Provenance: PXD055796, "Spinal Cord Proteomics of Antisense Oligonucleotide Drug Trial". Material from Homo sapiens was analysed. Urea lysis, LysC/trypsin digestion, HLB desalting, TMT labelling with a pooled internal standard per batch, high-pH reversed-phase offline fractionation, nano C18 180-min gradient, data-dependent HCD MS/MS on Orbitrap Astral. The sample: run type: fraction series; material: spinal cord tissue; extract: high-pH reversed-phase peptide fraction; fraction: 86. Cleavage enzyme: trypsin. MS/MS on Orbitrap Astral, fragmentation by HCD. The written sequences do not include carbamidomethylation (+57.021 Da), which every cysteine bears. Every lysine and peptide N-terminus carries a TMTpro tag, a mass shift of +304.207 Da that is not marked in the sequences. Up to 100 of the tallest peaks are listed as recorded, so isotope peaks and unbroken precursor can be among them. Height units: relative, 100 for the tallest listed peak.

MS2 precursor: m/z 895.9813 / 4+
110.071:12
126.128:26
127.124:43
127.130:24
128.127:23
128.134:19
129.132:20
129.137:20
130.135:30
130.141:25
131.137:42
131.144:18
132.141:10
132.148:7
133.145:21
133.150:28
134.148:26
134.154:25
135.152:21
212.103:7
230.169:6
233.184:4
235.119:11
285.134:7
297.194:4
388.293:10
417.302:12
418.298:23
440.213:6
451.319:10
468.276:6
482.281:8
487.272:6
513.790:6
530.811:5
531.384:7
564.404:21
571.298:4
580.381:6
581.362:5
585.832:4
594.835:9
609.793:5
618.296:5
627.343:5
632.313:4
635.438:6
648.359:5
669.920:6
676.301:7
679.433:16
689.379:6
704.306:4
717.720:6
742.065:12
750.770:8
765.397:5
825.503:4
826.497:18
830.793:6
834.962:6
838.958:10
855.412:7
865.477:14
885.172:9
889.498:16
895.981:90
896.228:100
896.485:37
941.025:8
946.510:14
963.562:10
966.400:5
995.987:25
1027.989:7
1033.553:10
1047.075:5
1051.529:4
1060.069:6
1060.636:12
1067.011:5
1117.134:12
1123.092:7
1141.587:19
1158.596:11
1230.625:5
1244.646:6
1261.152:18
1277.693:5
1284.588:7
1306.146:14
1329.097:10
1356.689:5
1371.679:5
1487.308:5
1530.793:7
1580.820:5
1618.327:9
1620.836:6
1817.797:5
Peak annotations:
451.32 y1 +K
564.40 y2 +I
679.43 y3 +D
826.50 y4 +F
963.56 y5 +H
482.28 y5++
530.81 y6++ +P
594.84 y7++ +Q
765.40 y10++ +PED
742.07 y13+++ +DFK
418.30 b1 +I
531.38 b2 +L
889.50 b5 +NED
946.51 b6 +G
1033.55 b7 +S
1244.65 b9 +PN
1261.15 b17++
585.83 y7-H2O++
895.98 parent++++
440.21 internal PNLD
110.07 Imm-H
126.13 reporter ion
127.12 reporter ion
127.13 reporter ion
128.13 reporter ion
128.13 reporter ion
129.13 reporter ion
129.14 reporter ion
130.14 reporter ion
130.14 reporter ion
131.14 reporter ion
131.14 reporter ion
132.14 reporter ion
132.15 reporter ion
133.15 reporter ion
133.15 reporter ion
134.15 reporter ion
134.15 reporter ion
135.15 reporter ion
896.23 parent++++ iso1
896.49 parent++++ iso2
Sequences that fit:
- ILNEDGSPNLDFKPEDQPHFDIK, firm
Modified residues: only the fixed ones; Formula: C143[13C]21H253N33[15N]6O49; Intensity explained: 67%; Bond coverage: 15 of 22; Source protein: Neudesin (NENF, Q9UMX5); Position in protein: 147-169; Protein's organism: Homo sapiens; Precursor neutral mass: 3579.896 Da; Residues the ladder does not order: N3-D5, P8-N9, D11-K13, P14-D16